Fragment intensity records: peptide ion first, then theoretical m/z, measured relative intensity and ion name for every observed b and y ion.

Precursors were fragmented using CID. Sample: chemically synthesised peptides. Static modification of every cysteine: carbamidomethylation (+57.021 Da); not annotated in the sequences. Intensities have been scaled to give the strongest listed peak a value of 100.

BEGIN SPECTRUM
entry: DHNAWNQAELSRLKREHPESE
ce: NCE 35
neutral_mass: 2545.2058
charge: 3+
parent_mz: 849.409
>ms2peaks
1147.567 / 100% <y19 2+>
1090.546 / 58% <y18 2+>
1055.027 / 55% <y17 2+>
961.988 / 29% <y16 2+>
805.418 / 21% <y13 2+>
1043.520 / 14% <b17 2+>
832.419 / 9% <b14 2+>
740.897 / 9% <y12 2+>
253.093 / 6% <b2>
904.966 / 5% <y15 2+>
461.188 / 4% <y4>
438.173 / 4% <b4>
367.136 / 4% <b3>
840.937 / 3% <y14 2+>
974.990 / 3% <b16 2+>
624.253 / 3% <b5>
684.355 / 2% <y11 2+>
727.289 / 2% <y6>
598.247 / 2% <y5>
1066.434 / 2% <b9>
883.390 / 2% <y7>
910.469 / 1% <b15 2+>
768.371 / 1% <b13 2+>
937.391 / 1% <b8>
1124.569 / 1% <y9>
738.295 / 1% <b6>
711.829 / 1% <b12 2+>
640.839 / 1% <y10 2+>
866.354 / 1% <b7>
1156.568 / 1% <b19 2+>
1011.485 / 1% <y8>
1179.518 / 1% <b10>
633.779 / 1% <b11 2+>
469.199 / 1% <b8 2+>
590.263 / 1% <b10 2+>
1480.787 / 1% <y12>
1200.084 / 1% <b20 2+>
1266.550 / 1% <b11>
442.199 / 1% <y7 2+>
533.720 / 1% <b9 2+>
506.246 / 1% <y8 2+>
1422.651 / 1% <b12>
1280.671 / 1% <y10>
1367.703 / 1% <y11>
1663.830 / 1% <b14>
235.092 / 1% <y2>
364.135 / 1% <y3>
364.148 / 1% <y6 2+>
1535.735 / 1% <b13>
1680.866 / 1% <y14>
1609.829 / 1% <y13>
END SPECTRUM

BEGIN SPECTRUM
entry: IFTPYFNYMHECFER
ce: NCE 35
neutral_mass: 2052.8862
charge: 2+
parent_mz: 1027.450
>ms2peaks
846.850 / 100% <y12 2+>
897.374 / 30% <y13 2+>
877.362 / 16% <y6>
1008.403 / 15% <y7>
1285.509 / 14% <y9>
1692.693 / 13% <y12>
740.303 / 11% <y5>
1432.577 / 10% <y10>
1171.466 / 9% <y8>
970.908 / 7% <y14 2+>
716.792 / 6% <y10 2+>
611.261 / 6% <y4>
1314.598 / 5% <b10>
798.324 / 5% <y11 2+>
1443.640 / 4% <b11>
1595.641 / 3% <y11>
643.258 / 3% <y9 2+>
1879.782 / 2% <b14>
451.230 / 2% <y3>
722.324 / 1% <b11 2+>
362.207 / 1% <b3>
1793.741 / 1% <y13>
875.873 / 1% <b13 2+>
769.392 / 1% <b6>
622.324 / 1% <b5>
1177.539 / 1% <b9>
1603.671 / 1% <b12>
883.435 / 1% <b7>
1046.498 / 1% <b8>
586.237 / 1% <y8 2+>
940.395 / 1% <b14 2+>
304.162 / 1% <y2>
1750.739 / 1% <b13>
459.260 / 1% <b4>
802.339 / 1% <b12 2+>
504.705 / 1% <y7 2+>
END SPECTRUM

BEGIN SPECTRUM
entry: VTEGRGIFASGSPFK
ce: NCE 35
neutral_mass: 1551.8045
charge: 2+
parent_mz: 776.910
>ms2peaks
1162.585 / 100% <b12>
612.330 / 92% <y12 2+>
391.234 / 50% <y3>
713.394 / 40% <b7>
840.425 / 29% <y8>
931.500 / 26% <b9>
1406.706 / 26% <b14>
693.357 / 24% <y7>
622.320 / 24% <y6>
1018.532 / 21% <b10>
1010.531 / 21% <y10>
727.375 / 20% <y14 2+>
860.462 / 19% <b8>
543.289 / 19% <b5>
1075.553 / 18% <b11>
535.287 / 13% <y5>
478.266 / 12% <y4>
676.852 / 12% <y13 2+>
703.857 / 9% <b14 2+>
630.323 / 9% <b13 2+>
1166.632 / 6% <y11>
538.280 / 5% <b11 2+>
600.310 / 5% <b6>
294.181 / 5% <y2>
387.187 / 4% <b4>
1352.696 / 4% <y13>
357.201 / 4% <b7 2+>
1223.653 / 4% <y12>
953.509 / 3% <y9>
466.253 / 3% <b9 2+>
1259.638 / 3% <b13>
330.166 / 2% <b3>
347.182 / 1% <y7 2+>
477.258 / 1% <y9 2+>
1453.743 / 1% <y14>
END SPECTRUM